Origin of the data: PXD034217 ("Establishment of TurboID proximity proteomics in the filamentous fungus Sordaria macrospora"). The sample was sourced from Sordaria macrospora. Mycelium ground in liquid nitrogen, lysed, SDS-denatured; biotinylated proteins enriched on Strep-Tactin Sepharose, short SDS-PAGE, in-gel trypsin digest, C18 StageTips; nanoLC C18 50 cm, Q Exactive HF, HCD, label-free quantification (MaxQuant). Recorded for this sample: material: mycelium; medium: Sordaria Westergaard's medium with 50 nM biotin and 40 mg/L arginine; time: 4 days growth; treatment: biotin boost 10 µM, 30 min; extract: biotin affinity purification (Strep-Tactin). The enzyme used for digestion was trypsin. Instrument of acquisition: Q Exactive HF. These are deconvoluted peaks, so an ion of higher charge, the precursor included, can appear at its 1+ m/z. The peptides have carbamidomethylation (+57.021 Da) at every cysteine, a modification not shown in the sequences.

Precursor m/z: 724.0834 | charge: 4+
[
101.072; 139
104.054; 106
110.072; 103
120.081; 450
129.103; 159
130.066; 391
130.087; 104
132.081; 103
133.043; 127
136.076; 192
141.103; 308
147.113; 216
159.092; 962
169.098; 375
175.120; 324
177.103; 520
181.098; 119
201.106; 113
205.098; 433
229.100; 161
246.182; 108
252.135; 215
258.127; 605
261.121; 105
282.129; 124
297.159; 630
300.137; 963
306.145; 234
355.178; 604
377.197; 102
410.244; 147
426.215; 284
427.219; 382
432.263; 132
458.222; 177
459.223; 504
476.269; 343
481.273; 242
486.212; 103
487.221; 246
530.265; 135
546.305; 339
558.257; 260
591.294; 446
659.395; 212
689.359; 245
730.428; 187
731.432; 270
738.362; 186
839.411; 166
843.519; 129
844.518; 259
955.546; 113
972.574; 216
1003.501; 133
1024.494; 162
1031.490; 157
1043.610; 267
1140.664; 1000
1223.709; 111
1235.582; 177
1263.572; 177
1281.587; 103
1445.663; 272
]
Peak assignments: 175.120 y(1); 377.197 y(3); 476.269 y(4); 591.294 y(5); 738.362 y(6); 839.411 y(7); 1024.494 y(10); 1003.501 b(9); 1281.587 b(11); 1263.572 b(11)-18; 104.054 imm M; 110.072 imm H; 120.081 imm F; 133.043 imm C(cam); 136.076 imm Y; 159.092 imm W
Match: ETSHALHNLYS(fo)LECWGGATFDVAMR
ID confidence: 0.10
Other contenders: ETS(fo)HALHNLYSLECWGGATFDVAMR (confidence 0.10); ET(fo)SHALHNLYSLECWGGATFDVAMR (confidence 0.05)
Same sequence; the site is what is uncertain.
Precursor neutral mass: 2892.304 Da